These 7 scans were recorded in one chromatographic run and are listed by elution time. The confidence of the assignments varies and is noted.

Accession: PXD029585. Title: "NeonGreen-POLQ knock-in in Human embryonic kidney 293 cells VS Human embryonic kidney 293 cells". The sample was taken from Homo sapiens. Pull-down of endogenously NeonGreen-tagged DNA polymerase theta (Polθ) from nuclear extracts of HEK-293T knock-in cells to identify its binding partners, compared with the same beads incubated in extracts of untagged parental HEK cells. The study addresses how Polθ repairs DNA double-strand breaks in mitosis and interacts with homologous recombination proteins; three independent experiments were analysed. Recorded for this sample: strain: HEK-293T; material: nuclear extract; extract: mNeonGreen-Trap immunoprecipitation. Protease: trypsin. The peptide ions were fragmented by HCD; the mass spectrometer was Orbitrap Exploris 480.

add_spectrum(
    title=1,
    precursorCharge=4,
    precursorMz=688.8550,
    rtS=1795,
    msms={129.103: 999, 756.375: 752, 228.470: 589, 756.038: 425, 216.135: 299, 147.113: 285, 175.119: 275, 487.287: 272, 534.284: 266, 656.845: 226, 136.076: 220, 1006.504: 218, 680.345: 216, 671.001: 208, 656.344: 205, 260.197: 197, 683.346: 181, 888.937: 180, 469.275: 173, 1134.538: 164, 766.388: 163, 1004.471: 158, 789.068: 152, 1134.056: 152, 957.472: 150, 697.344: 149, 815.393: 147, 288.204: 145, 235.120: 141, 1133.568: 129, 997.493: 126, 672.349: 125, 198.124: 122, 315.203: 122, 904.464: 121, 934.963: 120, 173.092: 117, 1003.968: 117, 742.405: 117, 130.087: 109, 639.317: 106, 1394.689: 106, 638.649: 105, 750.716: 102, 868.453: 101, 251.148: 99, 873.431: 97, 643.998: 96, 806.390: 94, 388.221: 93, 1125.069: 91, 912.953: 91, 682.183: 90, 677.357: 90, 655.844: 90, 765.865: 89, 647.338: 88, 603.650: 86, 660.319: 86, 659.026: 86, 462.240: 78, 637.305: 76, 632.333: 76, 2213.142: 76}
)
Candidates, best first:
- ATSKVPSAPHFVHPNDHANREAELK (99%)
Chemical formula: C120H186N38O37
Cleavages seen: 11 of 24
Explained peaks: 129.10: y(1)-H2O, 130.09: y(1)-NH3, 147.11: y(1), 173.09: b(2), 260.20: y(2), 315.20: int SKV, 388.22: b(4), 469.28: b(5)-H2O, 487.29: b(5), 534.28: y(9)²⁺, 637.31: int PSAPHF, 638.65: y(16)³⁺, 671.00: y(17)³⁺, 697.34: y(12)²⁺, 742.41: b(8), 756.04: y(20)³⁺, 756.38: y(20)³⁺ 13C, 765.87: y(13)²⁺, 789.07: y(21)³⁺, 806.39: y(14)-H2O²⁺, 888.94: y(15)²⁺, 957.47: y(16)²⁺, 997.49: y(17)-NH3²⁺, 1133.57: y(20)²⁺

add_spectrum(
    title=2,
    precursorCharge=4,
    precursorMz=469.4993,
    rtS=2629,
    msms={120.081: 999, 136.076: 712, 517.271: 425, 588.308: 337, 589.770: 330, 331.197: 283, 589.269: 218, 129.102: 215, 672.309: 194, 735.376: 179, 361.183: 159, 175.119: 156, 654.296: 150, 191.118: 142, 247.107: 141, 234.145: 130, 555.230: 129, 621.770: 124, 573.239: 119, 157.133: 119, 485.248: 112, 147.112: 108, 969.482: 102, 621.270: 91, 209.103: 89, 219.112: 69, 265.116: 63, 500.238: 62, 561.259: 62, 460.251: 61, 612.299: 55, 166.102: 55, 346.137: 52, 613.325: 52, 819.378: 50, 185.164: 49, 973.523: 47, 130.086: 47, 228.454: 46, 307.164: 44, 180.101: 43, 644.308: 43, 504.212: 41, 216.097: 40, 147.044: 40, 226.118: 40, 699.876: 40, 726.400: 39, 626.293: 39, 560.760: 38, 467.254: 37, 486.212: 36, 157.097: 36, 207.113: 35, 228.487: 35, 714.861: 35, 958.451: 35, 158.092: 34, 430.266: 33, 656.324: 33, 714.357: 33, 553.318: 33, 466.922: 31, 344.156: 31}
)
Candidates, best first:
- EYALPQHHLIQDVPSK (90%)
Chemical formula: C85H131N23O25
Cleavages seen: 5 of 15
Explained peaks: 129.10: y(1)-H2O, 130.09: y(1)-NH3, 136.08: immonium Y, 147.11: y(1), 157.10: y(3)-H2O²⁺, 166.10: y(3)²⁺, 234.15: y(2), 265.12: a(2), 331.20: y(3), 346.14: b(3)-H2O, 430.27: y(4), 466.92: y(12)³⁺, 467.25: y(12)³⁺ 13C, 500.24: int PQHH, 656.32: y(6)-NH3, 699.88: y(12)²⁺, 714.36: b(12)-H2O²⁺, 714.86: b(12)-H2O²⁺ 13C, 726.40: int PQHHLI, 958.45: b(8)-H2O

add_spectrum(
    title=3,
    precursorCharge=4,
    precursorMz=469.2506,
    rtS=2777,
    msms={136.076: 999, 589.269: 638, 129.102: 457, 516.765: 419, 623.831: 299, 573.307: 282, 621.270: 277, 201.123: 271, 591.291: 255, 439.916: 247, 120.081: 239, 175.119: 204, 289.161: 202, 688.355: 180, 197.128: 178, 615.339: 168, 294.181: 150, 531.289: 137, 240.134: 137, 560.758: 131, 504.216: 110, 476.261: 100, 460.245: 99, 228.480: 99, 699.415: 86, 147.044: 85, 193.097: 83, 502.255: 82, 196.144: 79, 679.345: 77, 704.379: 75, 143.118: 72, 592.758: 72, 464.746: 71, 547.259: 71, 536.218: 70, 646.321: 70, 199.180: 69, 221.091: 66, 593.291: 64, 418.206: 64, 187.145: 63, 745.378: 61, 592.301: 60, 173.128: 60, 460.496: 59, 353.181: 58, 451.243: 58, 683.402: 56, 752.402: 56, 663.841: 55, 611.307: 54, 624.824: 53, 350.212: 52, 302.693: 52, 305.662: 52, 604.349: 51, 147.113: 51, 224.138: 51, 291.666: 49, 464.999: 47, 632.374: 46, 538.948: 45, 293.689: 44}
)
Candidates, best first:
- QLEKETLMRVDLENR (99%)
Chemical formula: C78H136N24O27S
Cleavages seen: 12 of 14
Explained peaks: 175.12: y(1), 224.14: b(2)-H2O, 289.16: y(2), 305.66: b(5)-H2O²⁺, 353.18: b(3)-H2O, 418.21: y(3), 451.24: y(7)²⁺, 464.75: precursor-H2O⁴⁺, 465.00: precursor-NH3⁴⁺, 516.77: y(8)²⁺, 531.29: y(4), 573.31: y(9)²⁺, 611.31: b(5)-NH3, 623.83: y(10)²⁺, 646.32: y(5), 663.84: b(11)-NH3²⁺, 679.35: y(11)-H2O²⁺, 688.36: y(11)²⁺, 745.38: y(6), 752.40: y(12)²⁺

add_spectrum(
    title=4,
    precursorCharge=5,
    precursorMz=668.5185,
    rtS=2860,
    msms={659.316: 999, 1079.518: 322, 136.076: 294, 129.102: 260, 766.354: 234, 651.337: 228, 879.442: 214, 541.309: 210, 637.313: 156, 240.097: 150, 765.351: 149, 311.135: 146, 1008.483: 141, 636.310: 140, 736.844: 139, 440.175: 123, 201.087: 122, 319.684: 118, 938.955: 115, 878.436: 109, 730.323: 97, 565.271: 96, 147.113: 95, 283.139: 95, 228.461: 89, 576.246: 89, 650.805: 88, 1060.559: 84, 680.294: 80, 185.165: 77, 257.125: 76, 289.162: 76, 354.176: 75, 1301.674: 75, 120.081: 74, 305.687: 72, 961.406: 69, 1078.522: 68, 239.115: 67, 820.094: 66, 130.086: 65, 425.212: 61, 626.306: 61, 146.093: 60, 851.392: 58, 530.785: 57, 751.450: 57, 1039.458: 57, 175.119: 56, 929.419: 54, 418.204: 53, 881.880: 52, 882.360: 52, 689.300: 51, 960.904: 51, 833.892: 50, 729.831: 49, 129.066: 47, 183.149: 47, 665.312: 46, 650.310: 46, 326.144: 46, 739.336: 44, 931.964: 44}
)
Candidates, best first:
- REEDGHTHQWTVYVKPYRNEDMSAYVK (60%)
Explained peaks: 129.10: y(1)-H2O, 130.09: y(1)-NH3, 136.08: immonium Y, 147.11: y(1), 680.29: b(11)-H2O²⁺, 689.30: b(11)²⁺, 729.83: b(12)-H2O²⁺, 730.32: b(12)-NH3²⁺, 736.84: y(12)²⁺, 931.96: y(15)²⁺, 1039.46: y(9)-NH3
Apparently also in the isolation window: QQAELEAFENR [z=2] - 175.12: y(1), 257.13: b(2), 289.16: y(2), 418.20: y(3), 565.27: y(4), 636.31: y(5), 765.35: y(6), 878.44: y(7), 1078.52: y(9)

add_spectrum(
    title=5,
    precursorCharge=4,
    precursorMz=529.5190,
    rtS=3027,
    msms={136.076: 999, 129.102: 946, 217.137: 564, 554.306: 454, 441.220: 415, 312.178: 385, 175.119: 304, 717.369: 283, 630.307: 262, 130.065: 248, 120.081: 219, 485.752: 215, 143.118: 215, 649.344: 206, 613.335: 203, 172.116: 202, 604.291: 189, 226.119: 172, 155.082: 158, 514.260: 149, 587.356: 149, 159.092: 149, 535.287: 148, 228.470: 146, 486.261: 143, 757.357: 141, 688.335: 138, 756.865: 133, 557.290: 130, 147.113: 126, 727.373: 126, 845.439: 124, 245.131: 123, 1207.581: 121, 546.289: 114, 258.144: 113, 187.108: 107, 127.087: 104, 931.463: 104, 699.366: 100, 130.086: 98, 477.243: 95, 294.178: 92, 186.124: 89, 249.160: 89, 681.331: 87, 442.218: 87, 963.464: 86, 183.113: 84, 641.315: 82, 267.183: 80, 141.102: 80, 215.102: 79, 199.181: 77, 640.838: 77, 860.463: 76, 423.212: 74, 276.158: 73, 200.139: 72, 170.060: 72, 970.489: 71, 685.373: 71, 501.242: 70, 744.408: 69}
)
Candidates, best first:
- PGPATDAGKIPFCDAKEEIR (90%)
Chemical formula: C92H147N25O30S
Cleavages seen: 5 of 19
Explained peaks: 120.08: immonium F, 127.09: a(2), 155.08: b(2), 175.12: y(1), 546.29: y(4), 604.29: y(10)²⁺, 963.46: y(8), 1207.58: y(10)
Apparently also in the isolation window: EREVVNKDVLDVYIEHR [z=4] - 312.18: y(2), 441.22: y(3), 514.26: b(4), 554.31: y(4), 613.34: b(5), 717.37: y(5), 727.37: b(6), 931.46: y(7)

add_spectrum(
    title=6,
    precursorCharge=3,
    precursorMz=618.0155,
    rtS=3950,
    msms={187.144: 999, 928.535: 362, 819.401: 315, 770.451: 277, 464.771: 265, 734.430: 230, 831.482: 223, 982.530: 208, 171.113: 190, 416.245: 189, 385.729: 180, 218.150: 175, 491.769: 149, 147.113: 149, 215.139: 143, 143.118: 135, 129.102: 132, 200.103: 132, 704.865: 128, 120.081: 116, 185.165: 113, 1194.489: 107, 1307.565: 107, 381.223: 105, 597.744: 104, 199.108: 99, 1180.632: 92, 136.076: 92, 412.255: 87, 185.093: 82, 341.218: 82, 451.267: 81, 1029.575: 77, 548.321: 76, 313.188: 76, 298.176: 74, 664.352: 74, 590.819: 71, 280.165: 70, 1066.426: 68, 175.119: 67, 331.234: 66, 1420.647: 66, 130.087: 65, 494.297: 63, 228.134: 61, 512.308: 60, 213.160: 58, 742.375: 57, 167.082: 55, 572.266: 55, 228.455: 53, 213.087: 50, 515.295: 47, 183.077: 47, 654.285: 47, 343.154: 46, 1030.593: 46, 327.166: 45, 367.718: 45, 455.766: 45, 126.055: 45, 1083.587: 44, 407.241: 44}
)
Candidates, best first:
- LVQAIFPTPDPAALKDR (99%)
Chemical formula: C85H138N22O24
Cleavages seen: 9 of 16
Explained peaks: 120.08: immonium F, 175.12: y(1), 185.17: a(2), 213.16: b(2), 313.19: int QAI, 341.22: b(3), 385.73: y(7)²⁺, 412.26: b(4), 491.77: y(9)²⁺, 590.82: y(11)²⁺, 664.35: y(12)²⁺, 770.45: y(7), 982.53: y(9), 1083.59: y(10), 1180.63: y(11)
Apparently also in the isolation window: AQGDSLLGLGDPSLLTPPPGAKPHK [z=4] - 147.11: y(1), 200.10: b(2), 381.22: y(3), 572.27: b(6), 734.43: y(7), 742.38: b(8), 831.48: y(8), 928.54: y(9)

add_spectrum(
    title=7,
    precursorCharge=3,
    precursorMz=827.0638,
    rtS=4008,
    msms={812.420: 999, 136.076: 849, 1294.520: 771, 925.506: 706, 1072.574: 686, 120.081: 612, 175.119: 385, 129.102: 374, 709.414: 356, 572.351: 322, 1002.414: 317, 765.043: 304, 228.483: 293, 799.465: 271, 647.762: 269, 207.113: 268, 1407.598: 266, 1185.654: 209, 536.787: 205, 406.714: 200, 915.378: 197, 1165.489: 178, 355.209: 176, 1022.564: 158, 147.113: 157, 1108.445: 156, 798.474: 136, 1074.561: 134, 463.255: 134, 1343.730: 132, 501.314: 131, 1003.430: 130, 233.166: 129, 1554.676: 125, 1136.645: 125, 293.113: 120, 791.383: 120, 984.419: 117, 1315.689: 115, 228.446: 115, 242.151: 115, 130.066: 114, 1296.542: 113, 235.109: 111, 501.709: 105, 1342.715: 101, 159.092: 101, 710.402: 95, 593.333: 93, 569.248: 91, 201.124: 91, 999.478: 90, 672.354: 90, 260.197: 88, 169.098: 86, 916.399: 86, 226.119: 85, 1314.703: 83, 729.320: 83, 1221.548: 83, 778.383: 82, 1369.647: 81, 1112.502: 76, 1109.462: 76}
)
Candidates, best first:
- ADARQEEDSYEIFICHANVIR (99%)
Chemical formula: C106H163N31O36S
Cleavages seen: 12 of 20
Explained peaks: 120.08: immonium F, 136.08: immonium Y, 175.12: y(1), 293.11: int YE, 355.21: y(6)²⁺, 406.71: y(7)²⁺, 463.26: y(8)²⁺, 501.31: y(4), 501.71: b(9)²⁺, 536.79: y(9)²⁺, 572.35: y(5), 593.33: y(10)²⁺, 647.76: b(11)²⁺, 709.41: y(6), 765.04: y(19)³⁺, 812.42: y(7), 915.38: b(8), 925.51: y(8), 1002.41: b(9), 1072.57: y(9), 1185.65: y(10), 1294.52: b(11), 1314.70: y(11), 1407.60: b(12), 1554.68: b(13)